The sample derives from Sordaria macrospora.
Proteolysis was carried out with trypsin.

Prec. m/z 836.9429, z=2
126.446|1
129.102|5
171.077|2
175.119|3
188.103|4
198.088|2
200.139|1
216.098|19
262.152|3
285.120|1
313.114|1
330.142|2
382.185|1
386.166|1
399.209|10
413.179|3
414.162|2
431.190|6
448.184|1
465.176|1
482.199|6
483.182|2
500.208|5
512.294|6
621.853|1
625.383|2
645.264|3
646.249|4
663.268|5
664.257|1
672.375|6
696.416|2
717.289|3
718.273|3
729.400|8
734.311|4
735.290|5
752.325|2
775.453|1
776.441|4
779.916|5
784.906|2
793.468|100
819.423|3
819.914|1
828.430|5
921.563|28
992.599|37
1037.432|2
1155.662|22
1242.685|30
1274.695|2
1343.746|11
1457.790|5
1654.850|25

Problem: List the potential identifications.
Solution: NTNTSYAKPALIHSR (firm)

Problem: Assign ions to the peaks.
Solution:
175.119 y1
262.152 y2
399.209 y3
512.294 y4
625.383 y5
696.416 y6
793.468 y7
921.563 y8
992.599 y9
1155.662 y10
1242.685 y11
621.853 y11 2+
1343.746 y12
672.375 y12 2+
1457.790 y13
729.400 y13 2+
779.916 y14 2+
216.098 b2
330.142 b3
431.190 b4
752.325 b7
382.185 y3-NH3
775.453 y7-H2O
776.441 y7-NH3
198.088 b2-H2O
313.114 b3-NH3
413.179 b4-H2O
414.162 b4-NH3
500.208 b5-H2O
663.268 b6-H2O
664.257 b6-NH3
734.311 b7-H2O
735.290 b7-NH3
188.103 a2
828.430 p-NH3 2+
200.139 int. AK